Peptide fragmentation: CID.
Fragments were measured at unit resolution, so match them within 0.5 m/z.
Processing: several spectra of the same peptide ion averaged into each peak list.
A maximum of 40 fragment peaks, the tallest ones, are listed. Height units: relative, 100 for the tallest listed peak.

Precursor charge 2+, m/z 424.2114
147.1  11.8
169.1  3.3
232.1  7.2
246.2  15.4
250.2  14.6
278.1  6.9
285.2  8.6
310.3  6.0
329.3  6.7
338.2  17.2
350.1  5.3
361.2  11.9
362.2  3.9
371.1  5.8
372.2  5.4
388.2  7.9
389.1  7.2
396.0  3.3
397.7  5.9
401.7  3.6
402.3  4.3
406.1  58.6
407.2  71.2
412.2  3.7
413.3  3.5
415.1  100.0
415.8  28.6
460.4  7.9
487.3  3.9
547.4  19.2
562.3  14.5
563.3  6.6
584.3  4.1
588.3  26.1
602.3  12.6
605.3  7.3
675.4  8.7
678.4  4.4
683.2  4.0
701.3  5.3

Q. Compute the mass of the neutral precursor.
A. Computed: 846.408 Da. Method: (m/z − 1.00728) × 2.

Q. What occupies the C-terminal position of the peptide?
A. K = lysine.

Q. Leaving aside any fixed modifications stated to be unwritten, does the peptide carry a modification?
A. None to report.

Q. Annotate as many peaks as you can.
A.
y1: 147.1
y2: 246.2
y6++: 338.2
y3: 361.2
y3 isotope: 362.2
b4-NH3: 371.1
b4: 388.2
parent-H2O++: 415.1
y4: 460.4
b5: 487.3
y5: 547.4
b6-H2O: 584.3
b6: 602.3
y6: 675.4
b7: 701.3

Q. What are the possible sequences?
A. GDQSVDVK, probability 0.99

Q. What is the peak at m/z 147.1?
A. The ion observed at m/z 147.1 is y1. It represents the last residue (K), charge 1+.

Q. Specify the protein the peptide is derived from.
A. SWI/SNF and RSC complexes subunit ssr3 (ssr3, Q9P7S3), residues 187 to 194.